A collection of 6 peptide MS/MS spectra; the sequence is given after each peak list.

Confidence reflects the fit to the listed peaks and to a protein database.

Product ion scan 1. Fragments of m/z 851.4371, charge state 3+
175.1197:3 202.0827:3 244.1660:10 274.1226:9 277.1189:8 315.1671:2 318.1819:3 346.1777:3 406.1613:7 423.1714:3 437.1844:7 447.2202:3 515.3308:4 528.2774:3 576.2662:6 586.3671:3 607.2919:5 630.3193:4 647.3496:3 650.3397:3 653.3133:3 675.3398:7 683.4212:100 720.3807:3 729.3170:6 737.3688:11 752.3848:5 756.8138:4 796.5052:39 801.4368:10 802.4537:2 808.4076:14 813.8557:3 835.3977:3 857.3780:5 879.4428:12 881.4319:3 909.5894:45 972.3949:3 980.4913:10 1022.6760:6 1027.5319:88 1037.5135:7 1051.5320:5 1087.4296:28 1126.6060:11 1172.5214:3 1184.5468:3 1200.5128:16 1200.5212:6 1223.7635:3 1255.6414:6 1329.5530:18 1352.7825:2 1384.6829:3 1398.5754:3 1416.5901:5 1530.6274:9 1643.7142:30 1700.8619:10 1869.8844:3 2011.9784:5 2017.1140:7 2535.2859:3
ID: REANEEQDDIESNLLLPAGVALR
Match probability: 99%
Modified residues: none
Matched peaks: y7 (683.42); y9 (909.59); y8 (796.51); b14 (1643.71); b9 (1087.43); b11 (1329.55); b10 (1200.51); b13 (1530.63); y10 (1022.68); b6 (729.32); b12 (1416.59); b7 (857.38); y5 (515.33); b13-H2O++ (756.81); b16 (1869.88); b8 (972.39); y1 (175.12); y6 (586.37); b14-NH3++ (813.86); internal SN (202.08); b12-H2O (1398.58); a10 (1172.52); internal SNL (315.17); y13 (1352.78)

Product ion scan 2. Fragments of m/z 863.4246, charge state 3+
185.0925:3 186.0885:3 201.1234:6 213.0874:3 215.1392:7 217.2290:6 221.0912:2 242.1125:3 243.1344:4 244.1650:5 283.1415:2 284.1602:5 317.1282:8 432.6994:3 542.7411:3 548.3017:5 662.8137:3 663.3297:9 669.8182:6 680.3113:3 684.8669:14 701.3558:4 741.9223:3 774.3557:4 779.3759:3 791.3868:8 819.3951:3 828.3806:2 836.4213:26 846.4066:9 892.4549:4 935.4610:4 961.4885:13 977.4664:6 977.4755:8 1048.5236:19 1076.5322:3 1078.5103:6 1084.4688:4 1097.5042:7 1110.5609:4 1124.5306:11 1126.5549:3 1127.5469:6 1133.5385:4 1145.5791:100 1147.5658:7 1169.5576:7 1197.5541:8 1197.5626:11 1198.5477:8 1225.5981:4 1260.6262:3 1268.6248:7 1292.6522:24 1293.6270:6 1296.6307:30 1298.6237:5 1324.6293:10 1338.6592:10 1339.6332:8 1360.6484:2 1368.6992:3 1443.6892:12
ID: YGPLSGGEHGELVFPSGLQDTTQAK
Match probability: 90%
Modified residues: none
Matched peaks: y11 (1145.58); b13 (1296.63); y12 (1292.65); y10 (1048.52); y9 (961.49); b14 (1443.69); y6 (663.33); b12 M+1 (1198.55); y7 (791.39); b12 (1197.55); a13 (1268.62); a12 (1169.56); internal EL-CO (215.14); y2-NH3 (201.12); y5 (548.30); y7-NH3 (774.36); internal EL (243.13); b11 (1084.47); b11++ (542.74); internal PS (185.09); internal PSG (242.11); b2 (221.09)

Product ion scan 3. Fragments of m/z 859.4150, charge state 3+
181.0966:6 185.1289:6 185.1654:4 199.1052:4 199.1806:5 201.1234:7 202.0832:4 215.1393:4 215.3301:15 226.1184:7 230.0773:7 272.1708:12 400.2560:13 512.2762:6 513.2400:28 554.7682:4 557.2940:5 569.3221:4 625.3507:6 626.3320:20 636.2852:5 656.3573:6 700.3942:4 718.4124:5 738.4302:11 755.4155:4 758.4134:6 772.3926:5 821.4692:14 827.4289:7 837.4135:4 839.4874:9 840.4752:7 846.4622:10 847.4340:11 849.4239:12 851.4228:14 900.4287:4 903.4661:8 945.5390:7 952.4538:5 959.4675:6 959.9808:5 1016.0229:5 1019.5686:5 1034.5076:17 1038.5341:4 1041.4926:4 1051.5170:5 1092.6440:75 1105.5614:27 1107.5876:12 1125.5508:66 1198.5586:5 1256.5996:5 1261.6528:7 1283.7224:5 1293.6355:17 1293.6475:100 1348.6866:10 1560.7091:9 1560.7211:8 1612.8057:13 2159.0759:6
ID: DNSTGALLMIGALDHTDGPAIHDEL
Match probability: 90%
Modified residues: none
Matched peaks: y4 (513.24); y8 (851.42); y15 (1560.72); b2 (230.08); y18++ (959.47); y21 (2159.08); y20++ (1051.52); y19++ (1016.02); b8 (772.39); y16++ (837.41); a2 (202.08)

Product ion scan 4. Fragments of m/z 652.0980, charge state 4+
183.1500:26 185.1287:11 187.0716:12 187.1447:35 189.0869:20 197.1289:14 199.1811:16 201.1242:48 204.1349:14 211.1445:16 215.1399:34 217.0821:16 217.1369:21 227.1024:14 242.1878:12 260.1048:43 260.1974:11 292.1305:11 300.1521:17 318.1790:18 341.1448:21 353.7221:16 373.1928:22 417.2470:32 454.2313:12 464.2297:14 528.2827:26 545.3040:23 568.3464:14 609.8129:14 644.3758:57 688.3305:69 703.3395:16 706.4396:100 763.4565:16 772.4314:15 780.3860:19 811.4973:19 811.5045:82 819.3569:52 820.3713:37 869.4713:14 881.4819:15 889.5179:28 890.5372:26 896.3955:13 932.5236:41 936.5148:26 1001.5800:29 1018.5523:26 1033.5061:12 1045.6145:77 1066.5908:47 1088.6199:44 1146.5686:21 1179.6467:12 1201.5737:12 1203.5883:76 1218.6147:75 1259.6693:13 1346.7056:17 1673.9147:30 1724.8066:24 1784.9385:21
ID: KGEPFEMLTIIKPEGYQVQVNGK
Match probability: 99%
Modified residues: none
Matched peaks: y11 (1218.61); b6 (688.33); y6 (644.38); b7 (819.36); y4 (417.25); y15 (1673.91); y5-NH3 (528.28); y5 (545.30); b10 (1146.57); y3 (318.18); y12 (1346.71); y7 (772.43); y2 (204.13); y11++ (609.81); b11 (1259.67); b9 (1033.51); y11-NH3 (1201.57)

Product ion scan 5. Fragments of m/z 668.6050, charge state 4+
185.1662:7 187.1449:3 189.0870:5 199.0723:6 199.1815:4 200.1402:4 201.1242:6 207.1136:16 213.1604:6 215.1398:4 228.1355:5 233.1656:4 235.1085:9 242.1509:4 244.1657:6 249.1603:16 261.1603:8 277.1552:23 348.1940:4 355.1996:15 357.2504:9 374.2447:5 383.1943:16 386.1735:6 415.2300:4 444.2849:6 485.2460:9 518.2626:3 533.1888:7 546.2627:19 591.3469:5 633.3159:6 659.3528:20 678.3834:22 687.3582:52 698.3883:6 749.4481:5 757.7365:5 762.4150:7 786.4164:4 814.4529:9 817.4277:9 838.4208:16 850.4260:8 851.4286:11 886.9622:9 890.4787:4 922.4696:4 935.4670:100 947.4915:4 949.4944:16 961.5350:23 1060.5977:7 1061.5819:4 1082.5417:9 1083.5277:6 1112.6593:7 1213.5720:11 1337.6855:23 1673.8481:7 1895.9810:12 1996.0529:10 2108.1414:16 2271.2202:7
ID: ESALYLVAQKNKLMFPC[+57.0215]SFSPIK
Match probability: 99%
Modified residues: carbamidomethylation on C17
Matched peaks: y8 (935.47); internal LY (277.16); y6 (678.38); b6-H2O (659.35); b5-H2O (546.26); b4-H2O (383.19); internal LY-CO (249.16); y7 (838.42); y18 (2108.14); internal SF-CO (207.11); y16 (1895.98); y10 (1213.57); internal SF (235.11); y9 (1082.54); y3 (357.25); y19 (2271.22); internal LV-CO (185.17); y4 (444.28); b2-H2O (199.07); internal LV (213.16); y19+++ (757.74); y5 (591.35); a2 (189.09); internal ALY (348.19)

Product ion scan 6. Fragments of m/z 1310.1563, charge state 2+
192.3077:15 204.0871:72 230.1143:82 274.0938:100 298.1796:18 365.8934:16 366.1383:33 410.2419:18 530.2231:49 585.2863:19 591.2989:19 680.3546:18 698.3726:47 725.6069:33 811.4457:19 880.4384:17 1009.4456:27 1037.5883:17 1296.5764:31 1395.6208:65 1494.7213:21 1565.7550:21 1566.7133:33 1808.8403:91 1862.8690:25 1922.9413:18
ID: SPISEALISGVAVVSEAMTGETVEDK
Match probability: 90%
Modified residues: none
Matched peaks: y18 (1808.84); y13 (1395.62); b7 (698.37); y12 (1296.58); y9 (1009.45); y14 (1494.72); y15 (1565.76); b8 (811.45); y5 (591.30); b6 (585.29); b7-H2O (680.35); b3 (298.18)

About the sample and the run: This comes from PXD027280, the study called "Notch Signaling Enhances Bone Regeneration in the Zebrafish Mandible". Source organism: Danio rerio. Proteolysis was carried out with trypsin. The instrument in this experiment was Q Exactive HF. Processing: isotope clusters collapsed and converted to charge 1; other peaks left as measured.